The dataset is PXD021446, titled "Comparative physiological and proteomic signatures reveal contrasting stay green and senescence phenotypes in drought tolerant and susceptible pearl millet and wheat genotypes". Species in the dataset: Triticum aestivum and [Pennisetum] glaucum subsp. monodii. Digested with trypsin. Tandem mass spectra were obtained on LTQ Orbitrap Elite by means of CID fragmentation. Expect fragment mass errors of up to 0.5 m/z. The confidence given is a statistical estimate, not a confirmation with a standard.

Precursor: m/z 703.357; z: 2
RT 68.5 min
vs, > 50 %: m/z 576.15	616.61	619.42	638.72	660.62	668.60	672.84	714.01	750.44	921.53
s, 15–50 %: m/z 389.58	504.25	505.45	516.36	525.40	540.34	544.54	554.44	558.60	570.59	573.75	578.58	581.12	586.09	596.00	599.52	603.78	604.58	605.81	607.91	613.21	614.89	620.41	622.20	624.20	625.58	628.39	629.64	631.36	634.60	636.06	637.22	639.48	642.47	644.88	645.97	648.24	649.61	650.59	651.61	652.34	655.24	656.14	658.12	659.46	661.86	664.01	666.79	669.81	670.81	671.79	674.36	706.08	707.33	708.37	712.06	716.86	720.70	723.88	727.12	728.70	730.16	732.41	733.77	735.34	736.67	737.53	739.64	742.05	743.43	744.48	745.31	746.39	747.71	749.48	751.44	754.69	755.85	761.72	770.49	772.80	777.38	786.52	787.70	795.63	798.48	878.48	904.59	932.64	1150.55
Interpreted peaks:
* 504.25 = y4
* 619.42 = y5 +D
* 750.44 = y6 +M
* 921.53 = y7 +K(+43.01)
* 1150.55 = y9 +TQ
* 576.15 = y9++
* 625.58 = y10++ +V
* 770.49 = b7-NH3
* 620.41 = y5 isotope
* 751.44 = y6 isotope
Interpretation: GVVTQK(+43.01)MDDTIR
Posterior probability: 0.90
Modified residues: carbamylation on K6; Chemical formula: C57H100N18O21S; Monoisotopic mass: 1404.7031 Da; Share of listed intensity explained: 15%; Bonds covered: 6 of 11; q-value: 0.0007; Observed mass: 1404.699 Da; Order taken from the database: G1-V2, T4-Q5, D9-R12